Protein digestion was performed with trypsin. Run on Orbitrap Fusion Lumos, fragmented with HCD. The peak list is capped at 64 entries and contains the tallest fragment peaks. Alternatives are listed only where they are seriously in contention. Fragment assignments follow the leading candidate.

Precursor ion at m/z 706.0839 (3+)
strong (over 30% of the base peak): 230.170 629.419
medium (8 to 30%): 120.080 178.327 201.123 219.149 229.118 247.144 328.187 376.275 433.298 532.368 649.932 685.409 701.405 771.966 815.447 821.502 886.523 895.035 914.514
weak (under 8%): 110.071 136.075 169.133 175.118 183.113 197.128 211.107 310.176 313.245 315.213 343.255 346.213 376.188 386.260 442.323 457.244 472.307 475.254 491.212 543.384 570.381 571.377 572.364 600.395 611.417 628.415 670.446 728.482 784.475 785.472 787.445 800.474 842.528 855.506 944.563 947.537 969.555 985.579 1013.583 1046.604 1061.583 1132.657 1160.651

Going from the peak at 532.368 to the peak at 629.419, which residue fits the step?
The gap amounts to 97.051; the matching residue is proline (P) at residue mass 97.053.

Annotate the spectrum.
376.275 y1 +K(tmt); 433.298 y2 +G; 532.368 y3 +V; 629.419 y4 +P; 315.213 y4(2+); 728.482 y5 +V; 842.528 y6 +N; 600.395 y7(2+) +K(tmt); 649.932 y8(2+) +V; 771.966 y10(2+) +ED; 821.502 y11(2+) +V; 895.035 y12(2+) +F; 944.563 y13(2+) +V; 229.118 b2 +EV; 328.187 b3 +V; 475.254 b4 +F; 886.523 y12-NH3(2+); 211.107 b2-H2O; 310.176 b3-H2O; 457.244 b4-H2O; 201.123 a2; 169.133 VP-CO internal; 197.128 VP internal; 219.149 VF-CO internal; 247.144 VF internal; 346.213 VVF internal; 376.188 FVE internal; 472.307 K(tmt)N internal; 491.212 FVED internal; 571.377 VK(tmt)N internal; 572.364 DVK(tmt) internal; 670.446 VK(tmt)NV internal; 701.405 EDVK(tmt) internal; 120.080 imm(F); 230.170 whole tag

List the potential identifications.
EVVFVEDVK(tmt)NVPVGK(tmt)
Chance of being right: 0.99

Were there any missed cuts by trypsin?
1 missed: after K9.

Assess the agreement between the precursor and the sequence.
Expected m/z 706.0855; deviation -2.2 ppm.

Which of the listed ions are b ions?
b2, b3 and b4.